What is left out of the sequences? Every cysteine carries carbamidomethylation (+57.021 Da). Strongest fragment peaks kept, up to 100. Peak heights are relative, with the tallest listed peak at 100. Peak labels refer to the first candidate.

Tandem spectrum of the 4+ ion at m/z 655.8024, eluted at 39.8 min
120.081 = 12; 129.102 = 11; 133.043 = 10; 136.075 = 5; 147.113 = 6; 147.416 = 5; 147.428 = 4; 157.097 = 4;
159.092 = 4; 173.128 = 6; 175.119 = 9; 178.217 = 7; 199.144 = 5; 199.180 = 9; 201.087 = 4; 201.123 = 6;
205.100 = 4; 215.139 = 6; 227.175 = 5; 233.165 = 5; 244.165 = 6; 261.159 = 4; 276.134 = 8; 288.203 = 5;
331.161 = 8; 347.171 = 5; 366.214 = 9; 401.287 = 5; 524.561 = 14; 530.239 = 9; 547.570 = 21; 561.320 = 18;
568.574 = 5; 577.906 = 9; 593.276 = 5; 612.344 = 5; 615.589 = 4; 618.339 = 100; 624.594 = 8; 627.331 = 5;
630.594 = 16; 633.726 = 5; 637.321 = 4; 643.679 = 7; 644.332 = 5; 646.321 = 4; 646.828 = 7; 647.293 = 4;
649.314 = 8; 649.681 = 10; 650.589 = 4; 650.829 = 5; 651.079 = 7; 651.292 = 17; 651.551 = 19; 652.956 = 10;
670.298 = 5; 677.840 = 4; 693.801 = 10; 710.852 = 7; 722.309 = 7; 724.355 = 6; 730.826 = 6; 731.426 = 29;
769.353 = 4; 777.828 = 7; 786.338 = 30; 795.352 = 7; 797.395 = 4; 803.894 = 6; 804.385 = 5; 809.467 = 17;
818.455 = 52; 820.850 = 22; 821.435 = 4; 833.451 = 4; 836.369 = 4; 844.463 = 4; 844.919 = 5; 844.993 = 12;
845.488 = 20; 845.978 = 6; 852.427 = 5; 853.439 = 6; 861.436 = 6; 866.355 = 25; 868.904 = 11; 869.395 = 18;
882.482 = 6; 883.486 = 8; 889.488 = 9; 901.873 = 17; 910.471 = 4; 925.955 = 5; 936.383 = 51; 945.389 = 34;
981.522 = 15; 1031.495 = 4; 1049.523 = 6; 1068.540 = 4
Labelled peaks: 175.119 -> y1 +R, 288.203 -> y2 +L, 401.287 -> y3 +L, 561.320 -> y4 +C, 618.339 -> y5 +G, 731.426 -> y6 +L, 366.214 -> y6++, 818.455 -> y7 +S, 889.488 -> y8 +A, 1049.523 -> y9 +C, 693.801 -> b11++, 722.309 -> b12++ +G, 786.338 -> b13++ +Q, 524.561 -> b13+++, 866.355 -> b14++ +C, 577.906 -> b14+++, 901.873 -> b15++ +A, 945.389 -> b16++ +S, 630.594 -> b16+++, 777.828 -> b13-NH3++, 936.383 -> b16-H2O++, 205.100 -> a2, 651.551 -> prec-NH3++++, 173.128 -> internal SL-CO, 199.180 -> internal LL-CO, 201.123 -> internal SL, 227.175 -> internal LL, 133.043 -> imm C(cam), 159.092 -> imm W
Putative peptide: TMWHQDKEGLCGQCASLGCLLR [0.99]
Modifications: only the fixed ones | Precursor error: -0.4 ppm | Matched intensity: 51% | Cleavages seen: 11 of 21 | Precursor neutral mass: 2619.180 Da

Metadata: The sample: run type: standard. Precursor fragmentation: HCD. These are synthetic peptides, not a digest.